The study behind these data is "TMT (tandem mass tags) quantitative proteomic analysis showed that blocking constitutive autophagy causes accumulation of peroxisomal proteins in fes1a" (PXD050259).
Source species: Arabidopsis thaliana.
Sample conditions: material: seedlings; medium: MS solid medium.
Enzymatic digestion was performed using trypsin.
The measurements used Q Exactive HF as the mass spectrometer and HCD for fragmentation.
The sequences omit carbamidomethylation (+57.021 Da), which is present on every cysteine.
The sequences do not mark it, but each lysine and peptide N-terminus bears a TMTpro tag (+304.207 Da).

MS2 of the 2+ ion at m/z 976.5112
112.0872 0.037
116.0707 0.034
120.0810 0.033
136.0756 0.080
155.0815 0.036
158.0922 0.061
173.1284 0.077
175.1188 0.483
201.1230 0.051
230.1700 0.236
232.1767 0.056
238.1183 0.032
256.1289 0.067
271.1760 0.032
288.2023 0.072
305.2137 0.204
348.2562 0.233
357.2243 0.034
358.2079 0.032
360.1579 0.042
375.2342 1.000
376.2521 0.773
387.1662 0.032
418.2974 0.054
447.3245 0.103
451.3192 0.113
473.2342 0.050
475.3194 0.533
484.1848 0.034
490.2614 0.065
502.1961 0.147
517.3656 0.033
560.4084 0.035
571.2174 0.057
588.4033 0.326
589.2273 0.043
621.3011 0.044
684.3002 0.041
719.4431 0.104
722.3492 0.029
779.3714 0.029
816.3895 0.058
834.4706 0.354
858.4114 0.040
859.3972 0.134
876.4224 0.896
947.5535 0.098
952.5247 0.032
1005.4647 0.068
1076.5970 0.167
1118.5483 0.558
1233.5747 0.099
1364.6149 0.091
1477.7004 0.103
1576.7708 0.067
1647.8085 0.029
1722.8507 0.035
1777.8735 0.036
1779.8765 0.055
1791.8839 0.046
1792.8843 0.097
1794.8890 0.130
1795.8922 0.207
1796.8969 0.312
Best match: AVLMDLEPGTMDSLR (weak); else AVLMDLEPGTMDSIR (weak)
Peak identities (first sequence):
175.1188,y1
288.2023,y2
375.2342,y3
490.2614,y4
621.3011,y5
722.3492,y6
779.3714,y7
876.4224,y8
1005.4647,y9
1118.5483,y10
1233.5747,y11
1364.6149,y12
1477.7004,y13
1576.7708,y14
376.2521,b1
475.3194,b2
588.4033,b3
719.4431,b4
834.4706,b5
947.5535,b6
1076.5970,b7
158.0922,y1-NH3
271.1760,y2-NH3
357.2243,y3-H2O
358.2079,y3-NH3
473.2342,y4-NH3
858.4114,y8-H2O
859.3972,y8-NH3
348.2562,a1
447.3245,a2
560.4084,a3
155.0815,internal PG
173.1284,internal SL-CO
201.1230,internal SL
238.1183,internal PGT-H2O
256.1289,internal PGT
360.1579,internal LMD
387.1662,internal PGTM
502.1961,internal PGTMD
589.2273,internal PGTMDS
112.0872,immonium R-NH3
305.2137,tag ion